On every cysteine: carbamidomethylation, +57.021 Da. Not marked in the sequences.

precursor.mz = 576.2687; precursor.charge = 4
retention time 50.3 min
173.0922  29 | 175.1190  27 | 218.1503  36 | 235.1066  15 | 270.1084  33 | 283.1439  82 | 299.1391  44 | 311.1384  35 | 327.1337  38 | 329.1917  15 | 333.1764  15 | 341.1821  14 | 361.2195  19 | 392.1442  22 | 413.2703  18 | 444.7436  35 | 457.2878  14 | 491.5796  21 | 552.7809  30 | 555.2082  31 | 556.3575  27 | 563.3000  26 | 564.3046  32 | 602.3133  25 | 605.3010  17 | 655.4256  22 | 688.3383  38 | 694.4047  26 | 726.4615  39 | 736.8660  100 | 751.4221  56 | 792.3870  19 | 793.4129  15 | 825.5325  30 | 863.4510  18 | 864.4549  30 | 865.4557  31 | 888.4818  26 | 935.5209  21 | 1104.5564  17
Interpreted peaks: y1 +R 175.1190; y3 +VS 361.2195; y6 +PHV 694.4047; y7 +G 751.4221; y8 +H 888.4818; y8(2+) 444.7436; y10 +SE 1104.5564; y10(2+) 552.7809; y11(2+) +V 602.3133; y13(2+) +GD 688.3383; y14(2+) +P 736.8660; y14(3+) 491.5796; b2 +YF 311.1384; b4 +ED 555.2082; y15-17(2+) 792.3870; a2 283.1439; internal-PGD 270.1084; internal-FED 392.1442
Match: YFEDFQPGDVSEHGPHVVSR, 0.99
Modified residues: none
Chemical formula: C103H144N28O33
Calculated monoisotopic mass: 2301.0451 Da
Mass error: +0.3 ppm
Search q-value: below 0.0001
Taxon: Myxococcus xanthus
Neutral mass: 2301.046 Da

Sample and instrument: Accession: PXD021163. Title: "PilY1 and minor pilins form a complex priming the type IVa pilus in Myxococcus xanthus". The sample comes from Myxococcus xanthus DK 1622. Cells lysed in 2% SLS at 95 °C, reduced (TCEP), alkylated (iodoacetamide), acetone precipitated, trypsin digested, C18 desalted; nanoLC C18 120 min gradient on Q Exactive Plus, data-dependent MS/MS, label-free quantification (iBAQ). Experimental condition: strain: DK1622 derivative. enzyme=trypsin.